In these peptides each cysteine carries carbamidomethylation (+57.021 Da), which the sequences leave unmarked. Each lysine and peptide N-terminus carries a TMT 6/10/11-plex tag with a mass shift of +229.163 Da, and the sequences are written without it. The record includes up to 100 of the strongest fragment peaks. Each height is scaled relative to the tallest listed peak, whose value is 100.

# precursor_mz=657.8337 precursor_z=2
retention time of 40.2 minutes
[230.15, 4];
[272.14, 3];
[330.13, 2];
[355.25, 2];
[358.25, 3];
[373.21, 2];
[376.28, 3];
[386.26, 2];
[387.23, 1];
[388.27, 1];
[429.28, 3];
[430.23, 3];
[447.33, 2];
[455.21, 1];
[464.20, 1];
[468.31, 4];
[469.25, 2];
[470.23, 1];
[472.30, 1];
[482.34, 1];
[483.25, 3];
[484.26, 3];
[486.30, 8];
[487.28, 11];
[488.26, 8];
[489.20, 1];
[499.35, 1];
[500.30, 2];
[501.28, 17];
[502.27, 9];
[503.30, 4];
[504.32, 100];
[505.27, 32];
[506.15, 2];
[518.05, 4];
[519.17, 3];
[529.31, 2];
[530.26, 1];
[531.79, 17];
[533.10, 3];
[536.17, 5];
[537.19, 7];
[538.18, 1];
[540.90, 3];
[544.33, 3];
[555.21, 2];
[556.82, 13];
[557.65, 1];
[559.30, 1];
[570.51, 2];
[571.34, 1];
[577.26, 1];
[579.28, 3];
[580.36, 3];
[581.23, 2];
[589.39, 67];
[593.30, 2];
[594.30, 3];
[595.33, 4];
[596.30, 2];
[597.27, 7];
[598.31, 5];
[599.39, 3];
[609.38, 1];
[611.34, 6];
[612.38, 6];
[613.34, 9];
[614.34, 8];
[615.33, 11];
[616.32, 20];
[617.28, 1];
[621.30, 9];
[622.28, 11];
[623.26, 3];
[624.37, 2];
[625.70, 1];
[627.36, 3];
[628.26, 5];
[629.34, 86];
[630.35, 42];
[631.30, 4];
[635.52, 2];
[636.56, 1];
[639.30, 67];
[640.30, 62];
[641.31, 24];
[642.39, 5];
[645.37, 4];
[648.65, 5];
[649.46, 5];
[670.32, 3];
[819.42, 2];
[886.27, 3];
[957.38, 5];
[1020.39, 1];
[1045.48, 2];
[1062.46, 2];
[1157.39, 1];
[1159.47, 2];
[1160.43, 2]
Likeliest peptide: QASESSSRPH
Assignment confidence: 0.90
PTMs: only the fixed ones
Precursor error: +0.1 ppm
Explained intensity: 6%
Backbone bonds with an ion: 5 of 9
Residues the ladder does not order: S3-E4, S5-R8
Fragment matches: b8++ = 531.79 | y9 = 957.38 | b4-NH3 = 628.26 | b4 = 645.37 | b1 = 358.25 | y8 = 886.27 | b2 = 429.28 | b4-H2O = 627.36 | y6 = 670.32 | b8-NH3 = 1045.48 | b9 = 1159.47

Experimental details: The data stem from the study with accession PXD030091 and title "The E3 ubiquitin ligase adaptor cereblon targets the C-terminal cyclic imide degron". The study's record names Homo sapiens and Bos taurus. Conditions of this sample: strain: HEK293T; material: cells. The sample was digested using trypsin. Acquisition: CID on Orbitrap Fusion Lumos. Expect fragment mass errors of up to 0.5 m/z.